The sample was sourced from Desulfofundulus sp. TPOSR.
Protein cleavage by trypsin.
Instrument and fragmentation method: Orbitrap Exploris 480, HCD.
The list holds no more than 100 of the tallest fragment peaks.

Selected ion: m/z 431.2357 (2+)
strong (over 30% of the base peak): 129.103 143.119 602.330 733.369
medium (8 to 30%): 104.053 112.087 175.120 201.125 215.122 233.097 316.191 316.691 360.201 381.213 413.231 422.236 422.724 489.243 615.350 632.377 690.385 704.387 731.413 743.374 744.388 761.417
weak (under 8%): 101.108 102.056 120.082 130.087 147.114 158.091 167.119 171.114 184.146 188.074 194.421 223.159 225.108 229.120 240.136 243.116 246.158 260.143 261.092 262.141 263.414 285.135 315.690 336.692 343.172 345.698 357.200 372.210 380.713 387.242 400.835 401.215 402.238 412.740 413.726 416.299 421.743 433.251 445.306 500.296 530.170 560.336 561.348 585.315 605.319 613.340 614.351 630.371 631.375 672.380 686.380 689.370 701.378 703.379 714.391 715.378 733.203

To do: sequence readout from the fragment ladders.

The 2+ precursor at m/z 431.2357 corresponds to a neutral mass of 860.457 Da.

Reading the y ions from the C-terminus, with water plus a proton (19.018) as the start:
y1 175.120: +156.102 = R
y2 246.158: +71.038 = A
y3 360.201: +114.043 = N
y4 489.243: +129.042 = E
y5 602.330: +113.087 = L/I
y6 733.369: +131.039 = M
Delta mass, final y ion to intact peptide (MH+): 128.10 = K

Match = KMLENAR, mass (calc.) = 860.454 Da. These steps cannot tell L from I.

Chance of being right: 0.99
Identified fragments:
175.120: y1
246.158: y2
360.201: y3
489.243: y4
602.330: y5
733.369: y6
260.143: b2
158.091: y1-17
343.172: y3-17
243.116: b2-17
101.108: a1
422.236: prec-18^2+
422.724: prec-17^2+
102.056: immonium E
104.053: immonium M
112.087: immonium R-17